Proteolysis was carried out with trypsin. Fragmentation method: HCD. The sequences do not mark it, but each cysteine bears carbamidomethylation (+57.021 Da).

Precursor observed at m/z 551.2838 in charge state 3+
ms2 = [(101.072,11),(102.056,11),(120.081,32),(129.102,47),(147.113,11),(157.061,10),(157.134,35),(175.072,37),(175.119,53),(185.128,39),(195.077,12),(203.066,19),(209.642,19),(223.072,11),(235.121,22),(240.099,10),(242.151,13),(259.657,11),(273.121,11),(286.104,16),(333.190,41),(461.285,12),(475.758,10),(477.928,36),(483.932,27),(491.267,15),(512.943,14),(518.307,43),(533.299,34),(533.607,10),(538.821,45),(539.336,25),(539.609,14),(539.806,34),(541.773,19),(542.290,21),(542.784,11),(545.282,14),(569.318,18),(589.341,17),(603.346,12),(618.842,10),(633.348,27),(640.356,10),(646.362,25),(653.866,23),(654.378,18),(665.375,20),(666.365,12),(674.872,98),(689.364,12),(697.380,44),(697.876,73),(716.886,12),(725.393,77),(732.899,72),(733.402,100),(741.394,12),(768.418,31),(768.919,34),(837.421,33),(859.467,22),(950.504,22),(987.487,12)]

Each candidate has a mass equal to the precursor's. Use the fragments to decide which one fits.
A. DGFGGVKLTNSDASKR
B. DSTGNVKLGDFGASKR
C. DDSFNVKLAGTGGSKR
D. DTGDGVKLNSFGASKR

Choice B, DSTGNVKLGDFGASKR.

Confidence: 99%
Annotated peaks: Imm-F = 120.081; a2 = 175.072; y1 = 175.119; b2 = 203.066; y5^2 = 259.657; internal TGN = 273.121; b3-H2O = 286.104; y6^2 = 333.190; y4 = 461.285; y9^2 = 475.758; y14^3 = 483.932; y15^3 = 512.943; y5 = 518.307; y10^2 = 539.806; p-H2O^3 = 545.282; y11^2 = 589.341; y12^2 = 646.362; y6 = 665.375; y13-NH3^2 = 666.365; y13^2 = 674.872; y14-NH3^2 = 716.886; y14^2 = 725.393; y15^2 = 768.919; y8 = 837.421; y9 = 950.504; b10 = 987.487